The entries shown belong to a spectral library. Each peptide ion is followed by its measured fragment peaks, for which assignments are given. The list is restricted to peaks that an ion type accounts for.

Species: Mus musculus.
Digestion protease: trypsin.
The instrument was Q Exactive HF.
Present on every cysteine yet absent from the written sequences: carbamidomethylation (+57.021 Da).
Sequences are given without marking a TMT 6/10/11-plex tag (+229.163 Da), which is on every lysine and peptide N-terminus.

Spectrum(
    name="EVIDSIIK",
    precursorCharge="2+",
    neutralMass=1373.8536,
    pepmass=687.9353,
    x=[230.170, 331.218, 359.213, 376.276, 430.286, 458.281, 489.360, 571.365, 602.444, 773.422, 804.505, 868.498, 886.511, 917.589],
    height=[100, 12, 20, 45, 10, 15, 15, 4, 6, 10, 3, 3, 5, 4],
    ann=["intact tag", "a1", "b1", "y1", "a2", "b2", "y2", "b3", "y3", "b5", "y5", "b6-H2O", "b6", "y6"]
)
Confidence in the match: almost certain, 98%

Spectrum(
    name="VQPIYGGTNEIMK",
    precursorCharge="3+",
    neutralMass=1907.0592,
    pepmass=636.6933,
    x=[136.076, 183.150, 198.088, 211.144, 216.098, 221.092, 226.083, 230.170, 244.093, 278.114, 301.244, 329.239, 339.203, 345.141, 376.276, 429.303, 457.297, 507.317, 554.350, 620.401, 639.440, 667.435, 731.432, 749.443, 802.503, 830.498, 863.487, 887.520, 944.540],
    height=[30, 12, 6, 3, 8, 7, 8, 63, 8, 3, 15, 31, 2, 3, 48, 8, 100, 76, 14, 20, 21, 39, 3, 5, 7, 11, 3, 7, 6],
    ann=["immonium Y", "internal PI-CO", "internal TN-H2O", "internal PI", "internal TN", "internal YG", "internal NE-H2O", "intact tag", "internal NE", "internal YGG", "a1", "b1", "internal QPI", "internal TNE", "y1", "a2", "b2", "y2", "b3", "y3", "a4", "b4", "y4-H2O", "y4", "a5", "b5", "y5", "b6", "b7"]
)
Confidence in the match: almost certain, 99%